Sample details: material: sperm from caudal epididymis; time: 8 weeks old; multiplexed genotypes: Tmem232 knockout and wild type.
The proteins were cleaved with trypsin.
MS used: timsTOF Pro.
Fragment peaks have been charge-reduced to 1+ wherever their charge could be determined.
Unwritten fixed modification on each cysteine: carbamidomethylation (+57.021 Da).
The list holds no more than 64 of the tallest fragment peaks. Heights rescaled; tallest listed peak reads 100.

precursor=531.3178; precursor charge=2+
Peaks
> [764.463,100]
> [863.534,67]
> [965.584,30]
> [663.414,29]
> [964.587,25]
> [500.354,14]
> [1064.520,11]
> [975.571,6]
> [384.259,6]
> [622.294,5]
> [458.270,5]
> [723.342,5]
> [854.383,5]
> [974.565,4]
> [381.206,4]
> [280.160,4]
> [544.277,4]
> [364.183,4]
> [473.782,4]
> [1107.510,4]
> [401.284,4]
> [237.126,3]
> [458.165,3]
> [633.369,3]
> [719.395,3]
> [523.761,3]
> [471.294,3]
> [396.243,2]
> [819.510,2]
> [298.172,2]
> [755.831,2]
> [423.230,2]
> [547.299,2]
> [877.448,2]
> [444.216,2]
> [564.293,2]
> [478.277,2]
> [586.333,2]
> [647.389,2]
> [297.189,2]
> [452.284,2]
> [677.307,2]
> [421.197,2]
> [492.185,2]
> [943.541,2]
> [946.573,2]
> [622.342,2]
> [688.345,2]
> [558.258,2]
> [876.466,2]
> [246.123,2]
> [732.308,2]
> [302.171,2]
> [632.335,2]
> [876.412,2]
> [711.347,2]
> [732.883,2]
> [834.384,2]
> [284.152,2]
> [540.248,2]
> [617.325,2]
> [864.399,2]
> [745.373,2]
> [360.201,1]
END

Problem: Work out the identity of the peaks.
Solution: 401.284 y3+ +LLR, 500.354 y4+ +V, 663.414 y5+ +Y, 764.463 y6+ +T, 863.534 y7+ +V, 964.587 y8+ +T, 298.172 b3+ +PTV, 384.259 y3-NH3+, 946.573 y8-H2O+, 473.782 y8-H2O++, 381.206 b4-H2O+, 544.277 b5-H2O+, 302.171 int. TVT, 364.183 int. VTY, 965.584 y8+ isotope

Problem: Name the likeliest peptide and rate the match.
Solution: PTVTYVLLR (confidence 99%)

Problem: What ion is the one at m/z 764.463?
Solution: The peak at m/z 764.463 comes from y6+, that is, the last 6 residues (TYVLLR), charge 1+.

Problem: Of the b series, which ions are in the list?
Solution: b3.

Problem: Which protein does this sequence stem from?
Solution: Mucin-2 (Muc5b, E9Q5I3), residues 131 to 139; the same sequence is also encoded elsewhere (other genes: 1).

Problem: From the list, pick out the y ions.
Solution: y3, y4, y5, y6, y7 and y8.